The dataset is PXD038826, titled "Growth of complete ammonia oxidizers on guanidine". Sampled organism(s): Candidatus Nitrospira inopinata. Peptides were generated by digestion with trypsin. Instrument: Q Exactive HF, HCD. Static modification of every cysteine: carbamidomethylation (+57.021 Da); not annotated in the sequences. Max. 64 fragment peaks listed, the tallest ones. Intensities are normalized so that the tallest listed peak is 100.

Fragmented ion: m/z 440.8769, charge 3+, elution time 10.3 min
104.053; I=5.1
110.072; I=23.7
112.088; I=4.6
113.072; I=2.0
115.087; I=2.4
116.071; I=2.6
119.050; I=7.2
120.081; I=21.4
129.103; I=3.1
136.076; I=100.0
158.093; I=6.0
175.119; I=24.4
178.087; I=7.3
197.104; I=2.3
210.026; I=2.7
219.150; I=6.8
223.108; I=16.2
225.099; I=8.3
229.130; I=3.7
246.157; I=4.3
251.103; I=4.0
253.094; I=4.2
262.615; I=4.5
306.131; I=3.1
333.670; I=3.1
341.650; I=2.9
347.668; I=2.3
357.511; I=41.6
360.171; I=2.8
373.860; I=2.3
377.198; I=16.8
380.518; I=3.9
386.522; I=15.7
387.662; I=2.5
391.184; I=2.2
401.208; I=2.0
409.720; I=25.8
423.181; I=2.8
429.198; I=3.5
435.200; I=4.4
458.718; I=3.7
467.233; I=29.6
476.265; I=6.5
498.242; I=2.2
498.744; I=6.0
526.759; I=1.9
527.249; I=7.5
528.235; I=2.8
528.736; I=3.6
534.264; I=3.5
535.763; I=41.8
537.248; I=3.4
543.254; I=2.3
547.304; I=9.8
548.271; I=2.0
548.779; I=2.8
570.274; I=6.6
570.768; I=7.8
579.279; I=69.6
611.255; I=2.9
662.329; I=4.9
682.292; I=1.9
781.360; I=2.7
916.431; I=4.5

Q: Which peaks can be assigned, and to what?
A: y1 = 175.119 | y2 = 246.157 | y3 = 377.198 | y4 = 476.265 | y5 = 547.304 | y6 = 662.329 | y7++ = 409.720 | y8++ = 467.233 | y9++ = 535.763 | y9+++ = 357.511 | y10++ = 579.279 | y10+++ = 386.522 | b2 = 251.103 | b6++ = 387.662 | b7++ = 423.181 | y1-NH3 = 158.093 | y2-NH3 = 229.130 | y7-NH3++ = 401.208 | y8-NH3 = 916.431 | y8-NH3++ = 458.718 | y9-H2O++ = 526.759 | y9-NH3++ = 527.249 | y10-H2O++ = 570.274 | y10-NH3++ = 570.768 | a2 = 223.108 | a3 = 360.171 | prec-NH3+++ = 435.200 | SH-CO internal = 197.104 | SH internal = 225.099 | HD internal = 253.094 | imm(M) = 104.053 | imm(H) = 110.072 | imm(R-NH3) = 112.088 | imm(Y) = 136.076

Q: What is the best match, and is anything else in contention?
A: YSHDRDAVMAR
Confidence: almost certain, 99%